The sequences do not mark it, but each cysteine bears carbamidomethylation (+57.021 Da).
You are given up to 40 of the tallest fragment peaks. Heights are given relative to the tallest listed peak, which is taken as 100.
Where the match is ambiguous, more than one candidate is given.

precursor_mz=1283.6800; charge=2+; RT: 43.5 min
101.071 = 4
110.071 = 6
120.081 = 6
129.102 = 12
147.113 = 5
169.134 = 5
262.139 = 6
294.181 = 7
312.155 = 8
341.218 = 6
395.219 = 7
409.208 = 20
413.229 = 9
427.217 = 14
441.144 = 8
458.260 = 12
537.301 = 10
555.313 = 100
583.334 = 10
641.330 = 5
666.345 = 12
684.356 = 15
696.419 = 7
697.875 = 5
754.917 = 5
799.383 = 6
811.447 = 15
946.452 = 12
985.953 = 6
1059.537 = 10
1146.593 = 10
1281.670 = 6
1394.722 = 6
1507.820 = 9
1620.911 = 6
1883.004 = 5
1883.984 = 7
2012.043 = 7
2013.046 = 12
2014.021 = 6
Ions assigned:
y1 +K 147.113
y2 +D 262.139
y4 +PV 458.260
y5 +P 555.313
y6 +E 684.356
y7 +D 799.383
y8 +F 946.452
y9 +I 1059.537
b3 +KFH 413.229
b5 +GI 583.334
b6 +L 696.419
b7 +D 811.447
b12 1281.670
b12 2+ 641.330
b13 2+ +L 697.875
b14 +I 1507.820
b15 +I 1620.911
b17 +FD 1883.004
b18 +E 2012.043
y1-H2O 129.102
y5-H2O 537.301
y6-H2O 666.345
b3-H2O 395.219
internal PPV 294.181
internal PVD 312.155
internal PPVD 409.208
imm(Q) 101.071
imm(H) 110.071
imm(F) 120.081
b18 isotope 2013.046
Rank 1: KFHGILDQGEGVLIIFDEPPVDK (0.99)
PTMs: none | Mass error: -1.0 ppm | Share of listed intensity explained: 83% | Bonds covered: 14 of 22 | Source protein: 26S proteasome non-ATPase regulatory subunit 11 (PSMD11, O00231) | Protein's organism: Homo sapiens | Precursor neutral mass: 2565.345 Da | Order not fixed by the main ion series: K1-H3, G4-I5, Q8-V12, P20-V21

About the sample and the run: Source organism: Homo sapiens. Experimental condition: run type: fraction series; strain: MHCC97H; material: cells; health: hepatocellular carcinoma; method: Q Exactive, data-dependent LC-MS/MS. Acquired with HCD fragmentation.